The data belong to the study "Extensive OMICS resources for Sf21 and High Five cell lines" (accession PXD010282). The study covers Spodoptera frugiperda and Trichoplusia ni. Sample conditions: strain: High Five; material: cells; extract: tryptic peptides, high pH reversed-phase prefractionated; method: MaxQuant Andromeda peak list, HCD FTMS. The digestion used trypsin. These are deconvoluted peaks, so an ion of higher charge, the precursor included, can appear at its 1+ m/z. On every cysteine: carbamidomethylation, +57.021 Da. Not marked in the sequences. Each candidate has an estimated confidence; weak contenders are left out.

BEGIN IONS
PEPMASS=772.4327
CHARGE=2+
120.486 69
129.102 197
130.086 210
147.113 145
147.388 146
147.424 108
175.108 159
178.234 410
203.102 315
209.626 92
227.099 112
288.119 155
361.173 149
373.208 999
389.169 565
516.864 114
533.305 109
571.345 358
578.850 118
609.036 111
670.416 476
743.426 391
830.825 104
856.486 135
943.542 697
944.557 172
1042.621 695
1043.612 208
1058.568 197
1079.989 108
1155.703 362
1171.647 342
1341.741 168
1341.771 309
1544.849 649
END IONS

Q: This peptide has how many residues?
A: 14 residues in total.

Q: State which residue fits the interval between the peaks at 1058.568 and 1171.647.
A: With a residue mass of 113.084, leucine or isoleucine (L/I) matches the gap of 113.079.

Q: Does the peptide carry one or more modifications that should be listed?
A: No, there is none to report.

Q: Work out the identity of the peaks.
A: 147.11: y1 +K, 373.21: y3 +PE, 743.43: y6 +KEI, 943.54: y8 +SI, 1042.62: y9 +V, 1155.70: y10 +I, 1341.77: y12 +GE, 203.10: b2 +TT, 389.17: b4 +GE, 1058.57: b10, 1171.65: b11 +I, 129.10: y1-H2O, 130.09: y1-NH3, 175.11: a2, 361.17: a4, 288.12: internal TGE

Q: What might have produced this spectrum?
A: TTGEIVSIKEIPEK
Posterior probability: 0.99
Lower-ranked matches: nothing close

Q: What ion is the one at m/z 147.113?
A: The identity of the m/z 147.113 peak is y1: the last residue (K), charge 1+.